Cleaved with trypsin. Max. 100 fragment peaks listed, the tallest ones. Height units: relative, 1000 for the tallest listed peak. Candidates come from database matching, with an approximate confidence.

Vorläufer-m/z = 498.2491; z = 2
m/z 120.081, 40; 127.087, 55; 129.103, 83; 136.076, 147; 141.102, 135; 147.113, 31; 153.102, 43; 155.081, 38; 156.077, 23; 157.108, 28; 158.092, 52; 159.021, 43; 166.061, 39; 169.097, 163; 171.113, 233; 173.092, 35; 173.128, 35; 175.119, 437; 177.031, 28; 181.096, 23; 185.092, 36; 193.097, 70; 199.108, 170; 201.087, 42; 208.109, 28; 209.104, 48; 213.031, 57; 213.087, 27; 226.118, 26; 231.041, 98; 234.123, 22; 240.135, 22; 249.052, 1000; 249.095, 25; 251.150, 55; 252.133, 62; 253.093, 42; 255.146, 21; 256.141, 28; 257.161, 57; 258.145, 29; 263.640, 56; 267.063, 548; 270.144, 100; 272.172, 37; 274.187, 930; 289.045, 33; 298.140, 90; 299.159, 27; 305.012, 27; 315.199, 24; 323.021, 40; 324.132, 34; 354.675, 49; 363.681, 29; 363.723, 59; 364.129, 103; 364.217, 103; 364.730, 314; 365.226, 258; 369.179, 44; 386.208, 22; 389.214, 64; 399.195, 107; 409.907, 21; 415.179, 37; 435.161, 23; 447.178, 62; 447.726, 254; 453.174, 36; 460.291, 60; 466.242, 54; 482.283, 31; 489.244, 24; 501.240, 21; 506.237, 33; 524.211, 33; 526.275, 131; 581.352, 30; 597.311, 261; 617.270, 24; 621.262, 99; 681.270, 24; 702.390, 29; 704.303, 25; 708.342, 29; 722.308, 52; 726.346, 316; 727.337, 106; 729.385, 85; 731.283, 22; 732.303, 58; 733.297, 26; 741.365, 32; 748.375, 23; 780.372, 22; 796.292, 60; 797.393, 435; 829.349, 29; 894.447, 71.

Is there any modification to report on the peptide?
Nope.

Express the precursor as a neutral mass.
The calculation (m/z − 1.00728) × 2 returns 994.484 Da.

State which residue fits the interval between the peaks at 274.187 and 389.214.
The gap comes to 115.027. The residue that fits is aspartate (D), residue mass 115.027.

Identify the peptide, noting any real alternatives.
TPAEAHDVR (very high)

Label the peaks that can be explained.
175.119 (y1) | 274.187 (y2) | 389.214 (y3) | 526.275 (y4) | 263.640 (y4++) | 597.311 (y5) | 299.159 (y5++) | 726.346 (y6) | 363.681 (y6++) | 797.393 (y7) | 894.447 (y8) | 447.726 (y8++) | 199.108 (b2) | 270.144 (b3) | 722.308 (b7) | 157.108 (y1-H2O) | 158.092 (y1-NH3) | 257.161 (y2-NH3) | 708.342 (y6-H2O) | 354.675 (y6-H2O++) | 780.372 (y7-NH3) | 181.096 (b2-H2O) | 252.133 (b3-H2O) | 704.303 (b7-H2O) | 171.113 (a2) | 489.244 (parent-H2O++) | 141.102 (PA-CO internal) | 169.097 (PA internal) | 173.092 (AE-CO internal) | 201.087 (AE internal) | 209.104 (AH internal) | 253.093 (HD internal) | 298.140 (PAE internal) | 324.132 (AHD internal) | 369.179 (PAEA internal) | 453.174 (EAHD internal) | 506.237 (PAEAH internal) | 621.262 (PAEAHD internal)

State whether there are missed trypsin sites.
Missed sites: 0.